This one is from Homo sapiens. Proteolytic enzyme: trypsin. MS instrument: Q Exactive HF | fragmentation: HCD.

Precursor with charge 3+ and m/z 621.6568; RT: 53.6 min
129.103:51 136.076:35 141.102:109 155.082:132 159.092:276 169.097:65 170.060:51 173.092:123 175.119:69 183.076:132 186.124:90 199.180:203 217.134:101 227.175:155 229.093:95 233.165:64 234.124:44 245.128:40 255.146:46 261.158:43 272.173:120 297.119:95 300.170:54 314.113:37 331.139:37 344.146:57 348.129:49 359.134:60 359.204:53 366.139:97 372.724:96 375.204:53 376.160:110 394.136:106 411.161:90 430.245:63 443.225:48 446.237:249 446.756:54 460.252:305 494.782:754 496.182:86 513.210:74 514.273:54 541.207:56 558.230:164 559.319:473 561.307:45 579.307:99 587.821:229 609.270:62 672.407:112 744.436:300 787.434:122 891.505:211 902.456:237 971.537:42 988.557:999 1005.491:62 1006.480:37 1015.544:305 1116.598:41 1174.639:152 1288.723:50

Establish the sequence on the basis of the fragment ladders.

Precursor: m/z 621.6568; charge: 3+; neutral mass: 1861.949 Da.

Here is the y series, read from the C-terminus and starting from water plus a proton (19.018):
y1 175.119: +156.101 = R
y2 272.173: +97.054 = P
y3 359.204: +87.031 = S
y4 446.237: +87.033 = S
y5 559.319: +113.082 = L/I
y6 744.436: +185.117 = K(+57.02)
y7 891.505: +147.069 = F
y8 988.557: +97.052 = P
y9 1174.639: +186.082 = W
From the last y ion up to MH+: 688.32 = a gap (residues unknown)

Together the steps give [688.32]WPFK[+57.0215]LSSPR, with each open stretch written as its mass. Each L may be isoleucine.

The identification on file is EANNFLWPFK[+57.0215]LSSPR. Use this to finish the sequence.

688.32 = EANNFL (calculated 688.318)
The whole peptide comes to 1861.948 Da, against 1861.949 measured.

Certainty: fairly high, 90%
Ion assignments:
988.557	y8
494.782	y8^2
559.319	y5
744.436	y6
159.092	imm. W
446.237	y4
587.821	y9^2
891.505	y7
558.230	b5-H2O
1174.639	y9
183.076	b2-H2O
173.092	a2
272.173	y2
376.160	internal-NNF
217.134	internal-PF-CO
579.307	y9-NH3^2
372.724	y6^2
229.093	internal-NN
297.119	b3-H2O
411.161	b4-H2O
175.119	y1
233.165	internal-FL-CO
430.245	internal-PFK[+57.0215]
300.170	internal-LW
375.204	internal-NFL
359.204	y3
255.146	y2-NH3
261.158	internal-FL
971.537	y8-NH3
245.128	internal-PF